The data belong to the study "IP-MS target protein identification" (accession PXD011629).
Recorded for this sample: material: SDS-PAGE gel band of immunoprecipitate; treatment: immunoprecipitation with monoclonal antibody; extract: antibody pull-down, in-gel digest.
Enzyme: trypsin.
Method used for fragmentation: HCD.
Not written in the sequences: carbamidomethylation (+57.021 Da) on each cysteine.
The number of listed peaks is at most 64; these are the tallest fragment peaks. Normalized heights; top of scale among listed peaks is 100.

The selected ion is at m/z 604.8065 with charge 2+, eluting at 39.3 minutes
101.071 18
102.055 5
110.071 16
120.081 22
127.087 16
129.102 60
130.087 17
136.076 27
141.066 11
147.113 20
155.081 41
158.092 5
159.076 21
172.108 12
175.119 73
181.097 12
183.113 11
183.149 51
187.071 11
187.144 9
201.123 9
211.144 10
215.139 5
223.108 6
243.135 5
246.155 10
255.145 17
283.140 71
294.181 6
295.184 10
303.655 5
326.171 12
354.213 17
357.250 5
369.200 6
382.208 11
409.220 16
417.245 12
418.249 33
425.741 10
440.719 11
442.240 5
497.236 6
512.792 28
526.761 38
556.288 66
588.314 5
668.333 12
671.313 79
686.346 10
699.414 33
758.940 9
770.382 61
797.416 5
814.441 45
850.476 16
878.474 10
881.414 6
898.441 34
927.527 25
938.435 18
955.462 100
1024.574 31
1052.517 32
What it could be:
- GVPGQVDFYAR 0.99
Formula: C55H81N15O16; Calculated mass: 1207.5986 Da; From protein: [Pyruvate dehydrogenase (acetyl-transferring)] kinase isozyme 1, mitochondrial (PDK1, Q15118); Protein positions: 41-51; Species: Homo sapiens; Precursor neutral mass: 1207.598 Da; Order not fixed by the main ion series: G1-V2
Fragment assignments: {"immonium Q": 101.07, "immonium F": 120.08, "int. PG-CO": 127.09, "a(2)": 129.10, "immonium Y": 136.08, "int. PG": 155.08, "y(1)-NH3": 158.09, "y(1)": 175.12, "y(2)": 246.16, "int. PGQ": 283.14, "int. VPGQ": 382.21, "y(3)": 409.22, "y(7)-H2O^2": 440.72, "int. PGQVD": 497.24, "y(9)^2": 526.76, "y(4)": 556.29, "y(5)": 671.31, "y(6)": 770.38, "y(7)-NH3": 881.41, "y(7)": 898.44, "y(8)-NH3": 938.44, "y(8)": 955.46, "y(9)": 1052.52}